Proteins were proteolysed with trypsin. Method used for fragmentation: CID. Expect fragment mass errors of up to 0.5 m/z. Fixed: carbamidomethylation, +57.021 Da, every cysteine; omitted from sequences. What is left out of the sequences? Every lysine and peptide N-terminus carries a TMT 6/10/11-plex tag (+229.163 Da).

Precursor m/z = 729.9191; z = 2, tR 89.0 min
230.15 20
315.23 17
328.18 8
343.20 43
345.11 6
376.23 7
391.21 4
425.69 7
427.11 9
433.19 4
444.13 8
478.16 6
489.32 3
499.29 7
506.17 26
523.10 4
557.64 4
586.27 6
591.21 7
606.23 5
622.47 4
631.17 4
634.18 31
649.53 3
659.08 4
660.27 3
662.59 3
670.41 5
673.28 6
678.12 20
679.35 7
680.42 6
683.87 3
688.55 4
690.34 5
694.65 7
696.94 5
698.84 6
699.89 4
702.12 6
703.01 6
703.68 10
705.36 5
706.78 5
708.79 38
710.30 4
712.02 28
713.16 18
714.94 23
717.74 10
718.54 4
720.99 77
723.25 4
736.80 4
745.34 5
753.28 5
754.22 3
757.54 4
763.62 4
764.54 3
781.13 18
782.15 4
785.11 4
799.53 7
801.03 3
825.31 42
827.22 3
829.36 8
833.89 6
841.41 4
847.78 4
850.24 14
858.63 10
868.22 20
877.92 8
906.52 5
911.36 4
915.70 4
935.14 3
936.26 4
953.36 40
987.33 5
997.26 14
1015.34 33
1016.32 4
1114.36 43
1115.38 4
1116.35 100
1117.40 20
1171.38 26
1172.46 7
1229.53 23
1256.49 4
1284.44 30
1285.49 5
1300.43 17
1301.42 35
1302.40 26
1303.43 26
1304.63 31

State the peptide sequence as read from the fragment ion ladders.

The neutral mass calculated from the precursor m/z 729.9191 and charge 2+ is 1457.824 Da.

The y ions, taken from the C-terminus, build up from water plus a proton (19.018):
y ion 345.11: +326.09 = tentatively Y + Y
y ion 444.13: +99.02 = V
y ion 591.21: +147.08 = F
y ion 678.12: +86.91 = S
y ion 825.31: +147.19 = F
y ion 953.36: +128.05 = Q
y ion 1116.35: +162.99 = Y
From the final y ion to the full peptide (MH+): 342.48 = L/I with the terminal +229.16

b ions in order from the N-terminus, measured from a proton (1.007):
b1 343.20: +342.19 = L/I with the terminal +229.16
b2 506.17: +162.97 = Y
b3 634.18: +128.01 = Q
b4 781.13: +146.95 = F
b5 868.22: +87.09 = S
b6 1015.34: +147.12 = F
b7 1114.36: +99.02 = V
b8 1171.38: +57.02 = G
b9 1284.44: +113.06 = L/I
From the final b ion to the whole peptide (MH+ minus water): 156.38 = R

Peptide match LYQFSFVGLR; calc. mass 1457.823 Da. The mass differences alone cannot distinguish L from I.

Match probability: 0.99
What each peak is: y3+ at 345.11, y4+ at 444.13, y5+ at 591.21, y6+ at 678.12, y7+ at 825.31, y8+ at 953.36, y9+ at 1116.35, b1+ at 343.20, b2+ at 506.17, b3+ at 634.18, b4+ at 781.13, b5+ at 868.22, b6+ at 1015.34, b7+ at 1114.36, b8+ at 1171.38, b9+ at 1284.44, y4-NH3+ at 427.11, y8-NH3+ at 936.26, b5-H2O+ at 850.24, b6-H2O+ at 997.26, a2+ at 478.16, a3+ at 606.23, a4+ at 753.28, a6+ at 987.33, a9+ at 1256.49, p-H2O++ at 720.99, b4+ isotope at 782.15, b6+ isotope at 1016.32, b7+ isotope at 1115.38, y9+ isotope at 1117.40, b8+ isotope at 1172.46, b9+ isotope at 1285.49